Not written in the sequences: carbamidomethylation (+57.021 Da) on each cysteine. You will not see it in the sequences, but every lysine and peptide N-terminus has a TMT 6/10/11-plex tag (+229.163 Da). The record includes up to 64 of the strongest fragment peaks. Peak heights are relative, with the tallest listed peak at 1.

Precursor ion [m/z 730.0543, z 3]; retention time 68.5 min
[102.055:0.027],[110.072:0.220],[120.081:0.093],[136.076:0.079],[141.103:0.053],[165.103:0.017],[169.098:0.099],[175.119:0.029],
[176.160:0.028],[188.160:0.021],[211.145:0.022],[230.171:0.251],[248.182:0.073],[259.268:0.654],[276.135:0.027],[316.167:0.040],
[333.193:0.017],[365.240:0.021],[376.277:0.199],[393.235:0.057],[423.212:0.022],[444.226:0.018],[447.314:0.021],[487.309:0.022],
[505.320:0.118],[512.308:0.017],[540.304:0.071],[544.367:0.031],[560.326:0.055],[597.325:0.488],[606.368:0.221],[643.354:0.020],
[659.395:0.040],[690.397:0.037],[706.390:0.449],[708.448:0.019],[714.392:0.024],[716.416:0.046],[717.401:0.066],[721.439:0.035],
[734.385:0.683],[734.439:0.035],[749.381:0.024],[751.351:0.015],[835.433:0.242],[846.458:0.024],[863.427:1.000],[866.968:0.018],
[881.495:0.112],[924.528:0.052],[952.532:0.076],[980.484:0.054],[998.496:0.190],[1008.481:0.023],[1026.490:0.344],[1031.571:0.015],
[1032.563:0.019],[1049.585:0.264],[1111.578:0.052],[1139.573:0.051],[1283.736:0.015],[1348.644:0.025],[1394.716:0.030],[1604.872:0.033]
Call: YFGHEYIPAFQTEK, probability 99%
PTMs: only the fixed ones | Chemical formula: C99[13C]8H152N20[15N]2O27 | Cleavages seen: 12 of 13 | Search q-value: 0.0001 | Species: Bacillus subtilis | Neutral mass: 2187.141 Da
Fragment ions:
376.277,y1 +K
505.320,y2 +E
606.368,y3 +T
881.495,y5 +FQ
952.532,y6 +A
1049.585,y7 +P
393.235,b1 +Y
540.304,b2 +F
597.325,b3 +G
734.385,b4 +H
863.427,b5 +E
1026.490,b6 +Y
1139.573,b7 +I
487.309,y2-H2O
716.416,y4-H2O
717.401,y4-NH3
1031.571,y7-H2O
1032.563,y7-NH3
423.212,b5-H2O^2+
1008.481,b6-H2O
365.240,a1
512.308,a2
706.390,a4
835.433,a5
998.496,a6
1111.578,a7
141.103,int. PA-CO
169.098,int. PA
211.145,int. IP
276.135,int. FQ
316.167,int. PAF
444.226,int. PAFQ
102.055,imm E
110.072,imm H
120.081,imm F
136.076,imm Y
230.171,intact tag

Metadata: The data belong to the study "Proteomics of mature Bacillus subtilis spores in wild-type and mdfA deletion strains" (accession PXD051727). The sample originates from Bacillus subtilis PY79. The study asks how metabolic differentiation during sporulation, which depends on the mdfA (yjbA) gene, affects the proteome of mature Bacillus subtilis spores. Wild-type and mdfA deletion spores were labelled with two TMT10plex tags (129C and 130N), combined, and split into eight high-pH reversed-phase fractions. Conditions of this sample: strain: PY79; material: mature spores; extract: high pH reversed-phase peptide fraction; fraction: 5. Peptides were generated by digestion with trypsin. Instrument of acquisition: Orbitrap Fusion.